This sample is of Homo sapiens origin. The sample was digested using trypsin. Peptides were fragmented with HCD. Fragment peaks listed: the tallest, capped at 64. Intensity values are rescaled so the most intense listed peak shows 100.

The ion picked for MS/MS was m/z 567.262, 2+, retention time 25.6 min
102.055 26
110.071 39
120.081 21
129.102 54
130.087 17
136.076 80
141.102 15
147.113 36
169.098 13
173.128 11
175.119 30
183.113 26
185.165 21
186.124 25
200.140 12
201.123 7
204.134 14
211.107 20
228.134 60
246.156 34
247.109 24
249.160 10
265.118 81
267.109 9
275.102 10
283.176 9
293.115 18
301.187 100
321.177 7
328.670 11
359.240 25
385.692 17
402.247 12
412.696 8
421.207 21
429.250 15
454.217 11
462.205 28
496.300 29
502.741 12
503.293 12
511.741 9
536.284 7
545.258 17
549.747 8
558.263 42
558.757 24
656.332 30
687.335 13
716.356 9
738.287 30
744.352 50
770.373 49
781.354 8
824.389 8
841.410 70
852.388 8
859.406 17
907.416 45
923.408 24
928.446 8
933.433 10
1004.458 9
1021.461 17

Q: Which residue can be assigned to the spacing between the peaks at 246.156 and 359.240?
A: The gap amounts to 113.084; the matching residue is leucine or isoleucine (L/I) at residue mass 113.084.

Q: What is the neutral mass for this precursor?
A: Multiplying (m/z − 1.00728) by 2 gives a neutral mass of 1132.509 Da.

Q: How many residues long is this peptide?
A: Residues: 9.

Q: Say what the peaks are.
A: 175.119: y1, 246.156: y2, 359.240: y3, 496.300: y4, 656.332: y5, 328.670: y5++, 770.373: y6, 385.692: y6++, 841.410: y7, 421.207: y7++, 1004.458: y8, 502.741: y8++, 293.115: b2, 824.389: y7-NH3, 412.696: y7-NH3++, 275.102: b2-H2O, 102.055: a1, 265.118: a2, 558.263: precursor-H2O++, 558.757: precursor-NH3++, 110.071: immonium H, 136.076: immonium Y

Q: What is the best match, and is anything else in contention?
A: EYANC(cam)HLAR, 0.99

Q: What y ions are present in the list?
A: y1, y2, y3, y4, y5, y6, y7 and y8.